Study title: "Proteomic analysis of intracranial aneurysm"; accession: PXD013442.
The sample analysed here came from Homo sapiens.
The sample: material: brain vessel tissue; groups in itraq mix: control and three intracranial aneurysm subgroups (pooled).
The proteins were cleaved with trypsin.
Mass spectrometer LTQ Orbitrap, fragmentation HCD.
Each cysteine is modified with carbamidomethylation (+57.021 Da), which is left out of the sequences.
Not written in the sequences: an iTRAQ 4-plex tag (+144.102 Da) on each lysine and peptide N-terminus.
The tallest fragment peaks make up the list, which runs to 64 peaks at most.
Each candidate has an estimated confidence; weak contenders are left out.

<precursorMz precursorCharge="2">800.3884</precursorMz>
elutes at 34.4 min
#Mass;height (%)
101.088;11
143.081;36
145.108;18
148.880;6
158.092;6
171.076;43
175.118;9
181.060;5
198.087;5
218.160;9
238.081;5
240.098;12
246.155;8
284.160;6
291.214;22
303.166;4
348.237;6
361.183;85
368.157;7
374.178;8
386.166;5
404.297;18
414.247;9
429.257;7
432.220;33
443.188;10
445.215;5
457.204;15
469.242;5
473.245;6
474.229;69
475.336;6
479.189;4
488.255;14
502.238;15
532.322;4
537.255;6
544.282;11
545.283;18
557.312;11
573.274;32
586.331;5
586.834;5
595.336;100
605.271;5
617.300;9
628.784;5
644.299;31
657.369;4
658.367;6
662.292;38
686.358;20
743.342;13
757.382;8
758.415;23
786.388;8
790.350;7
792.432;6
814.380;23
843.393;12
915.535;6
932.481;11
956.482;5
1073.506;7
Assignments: cleaved tag at 145.108, y1-NH3 at 158.092, y1 at 175.118, a1 at 218.160, b1 at 246.155, b2 at 361.183, b3 at 432.220, int(ENQA) at 443.188, y4 at 488.255, y5 at 617.300, b5 at 644.299, b6 at 757.382, y7 at 843.393, y8 at 956.482
Suggested sequence: TDAPDLPEENQAR
Assignment confidence: 99%
Other possibilities: none found
Chemical formula: C63[13C]3H106N19[15N]O26
Monoisotopic mass: 1598.7658 Da
Intensity explained: 27%
Bond coverage: 8 of 12
Taxon: Homo sapiens
Measured neutral mass: 1598.762 Da